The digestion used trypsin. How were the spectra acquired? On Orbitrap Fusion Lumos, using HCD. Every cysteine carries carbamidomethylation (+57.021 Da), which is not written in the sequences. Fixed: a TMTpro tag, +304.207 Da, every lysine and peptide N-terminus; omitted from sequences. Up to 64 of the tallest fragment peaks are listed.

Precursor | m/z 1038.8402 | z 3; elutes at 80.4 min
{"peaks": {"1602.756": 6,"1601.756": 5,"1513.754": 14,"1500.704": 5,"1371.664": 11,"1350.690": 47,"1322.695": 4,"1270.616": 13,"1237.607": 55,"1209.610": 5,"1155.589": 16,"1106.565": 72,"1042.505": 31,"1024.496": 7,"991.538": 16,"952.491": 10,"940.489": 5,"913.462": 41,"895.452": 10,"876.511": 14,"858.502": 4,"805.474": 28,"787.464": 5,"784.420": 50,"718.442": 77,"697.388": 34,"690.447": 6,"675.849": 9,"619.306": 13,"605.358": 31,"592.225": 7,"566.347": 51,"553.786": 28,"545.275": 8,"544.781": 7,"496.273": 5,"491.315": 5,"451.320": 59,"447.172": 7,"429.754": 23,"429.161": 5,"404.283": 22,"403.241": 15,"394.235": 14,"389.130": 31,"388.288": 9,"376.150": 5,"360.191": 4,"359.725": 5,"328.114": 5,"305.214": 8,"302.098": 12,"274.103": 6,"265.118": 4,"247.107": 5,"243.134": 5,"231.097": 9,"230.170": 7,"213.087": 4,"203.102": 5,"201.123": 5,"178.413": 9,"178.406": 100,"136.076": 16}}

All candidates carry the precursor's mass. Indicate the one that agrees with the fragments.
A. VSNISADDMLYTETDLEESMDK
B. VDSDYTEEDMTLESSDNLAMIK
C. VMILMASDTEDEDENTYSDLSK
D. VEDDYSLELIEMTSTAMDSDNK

Select A (VSNISADDMLYTETDLEESMDK). Tally of matched b and y ions: 22 for A, 2 for B, 2 for C and 2 for D.

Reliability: 99%
Peak labels:
451.320	y1
566.347	y2
697.388	y3
784.420	y4
913.462	y5
1042.505	y6
1155.589	y7
1270.616	y8
1371.664	y9
1500.704	y10
1601.756	y11
404.283	b1
491.315	b2
605.358	b3
718.442	b4
805.474	b5
876.511	b6
991.538	b7
1106.565	b8
1237.607	b9
1350.690	b10
1513.754	b11
895.452	y5-H2O
1024.496	y6-H2O
787.464	b5-H2O
858.502	b6-H2O
690.447	a4
1209.610	a9
1322.695	a10
201.123	internal IS
203.102	internal TE-CO
213.087	internal TE-H2O
231.097	internal TE
243.134	internal LE
247.107	internal YT-H2O
265.118	internal YT
274.103	internal SAD
302.098	internal ADD
389.130	internal SADD
447.172	internal TETD
136.076	immonium Y
305.214	tag ion
1602.756	y11+i